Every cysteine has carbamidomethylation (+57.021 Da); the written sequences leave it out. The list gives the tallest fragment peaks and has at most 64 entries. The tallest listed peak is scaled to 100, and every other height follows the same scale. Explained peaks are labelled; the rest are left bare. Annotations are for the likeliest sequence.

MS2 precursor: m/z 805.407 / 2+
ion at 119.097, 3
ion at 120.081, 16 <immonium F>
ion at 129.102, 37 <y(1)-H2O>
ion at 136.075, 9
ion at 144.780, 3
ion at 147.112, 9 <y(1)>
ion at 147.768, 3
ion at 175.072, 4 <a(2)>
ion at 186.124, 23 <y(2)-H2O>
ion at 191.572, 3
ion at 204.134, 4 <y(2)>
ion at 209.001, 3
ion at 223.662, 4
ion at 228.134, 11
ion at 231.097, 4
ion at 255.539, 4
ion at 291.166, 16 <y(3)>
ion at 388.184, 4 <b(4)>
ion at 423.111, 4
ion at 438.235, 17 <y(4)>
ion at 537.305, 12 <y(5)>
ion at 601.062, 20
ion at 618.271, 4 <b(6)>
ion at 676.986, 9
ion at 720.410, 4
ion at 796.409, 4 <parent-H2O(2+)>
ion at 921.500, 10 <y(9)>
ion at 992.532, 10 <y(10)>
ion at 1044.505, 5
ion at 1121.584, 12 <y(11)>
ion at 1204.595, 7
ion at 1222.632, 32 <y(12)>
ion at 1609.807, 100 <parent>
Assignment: DSGKTEAAAEIVFSGK
Estimated confidence: 99%
Modifications: none | Theoretical neutral mass: 1608.7995 Da | Matched intensity: 77% | Residues the ladder does not order: D1-K4, A8-I11

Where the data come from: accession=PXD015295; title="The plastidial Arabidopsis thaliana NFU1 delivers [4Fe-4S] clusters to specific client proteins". The biological source of the sample is Arabidopsis thaliana. The sample: material: seedlings; time: 14 days; extract: anti-GFP co-immunoprecipitate. Protein cleavage by trypsin. Spectra were acquired on Q Exactive. Fragment m/z values are singly charged equivalents where a charge could be assigned, and as recorded otherwise.